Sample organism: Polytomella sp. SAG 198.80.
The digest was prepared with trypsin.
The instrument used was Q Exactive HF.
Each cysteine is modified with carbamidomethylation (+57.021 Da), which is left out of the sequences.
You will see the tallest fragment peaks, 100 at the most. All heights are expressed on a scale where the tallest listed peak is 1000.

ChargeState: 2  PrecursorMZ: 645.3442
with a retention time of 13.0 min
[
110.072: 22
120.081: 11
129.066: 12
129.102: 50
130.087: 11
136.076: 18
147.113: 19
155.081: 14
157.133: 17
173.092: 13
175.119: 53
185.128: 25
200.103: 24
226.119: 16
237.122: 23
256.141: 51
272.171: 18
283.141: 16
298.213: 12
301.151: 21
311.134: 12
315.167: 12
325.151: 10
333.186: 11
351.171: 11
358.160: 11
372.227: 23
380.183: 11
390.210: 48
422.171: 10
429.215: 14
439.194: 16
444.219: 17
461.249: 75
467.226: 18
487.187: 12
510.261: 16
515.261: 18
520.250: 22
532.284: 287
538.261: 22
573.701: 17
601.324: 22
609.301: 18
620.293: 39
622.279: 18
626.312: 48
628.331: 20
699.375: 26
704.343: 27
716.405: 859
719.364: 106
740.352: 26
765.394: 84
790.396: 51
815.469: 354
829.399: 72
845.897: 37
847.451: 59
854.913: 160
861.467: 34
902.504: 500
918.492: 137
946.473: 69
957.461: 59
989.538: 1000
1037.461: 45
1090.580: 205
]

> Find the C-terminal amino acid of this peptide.
R, arginine.

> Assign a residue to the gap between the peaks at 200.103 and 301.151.
The difference is 101.048, which corresponds to threonine (T), residue mass 101.048.

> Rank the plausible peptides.
1. GAATSSVAIAAGSAR [99%]

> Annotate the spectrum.
* 175.119 = y1 +R
* 333.186 = y3 +SA
* 390.210 = y4 +G
* 461.249 = y5 +A
* 532.284 = y6 +A
* 716.405 = y8 +AI
* 815.469 = y9 +V
* 902.504 = y10 +S
* 989.538 = y11 +S
* 1090.580 = y12 +T
* 129.066 = b2 +GA
* 200.103 = b3 +A
* 301.151 = b4 +T
* 444.219 = y5-NH3
* 515.261 = y6-NH3
* 699.375 = y8-NH3
* 283.141 = b4-H2O
* 155.081 = internal-AT-H2O
* 157.133 = internal-AI-CO
* 173.092 = internal-AT
* 185.128 = internal-AI

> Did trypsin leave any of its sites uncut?
None.

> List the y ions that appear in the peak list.
y1, y3, y4, y5, y6, y8, y9, y10, y11 and y12.

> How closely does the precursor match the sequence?
+0.2 ppm, based on a calculated m/z of 645.3440.

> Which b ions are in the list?
b2, b3 and b4.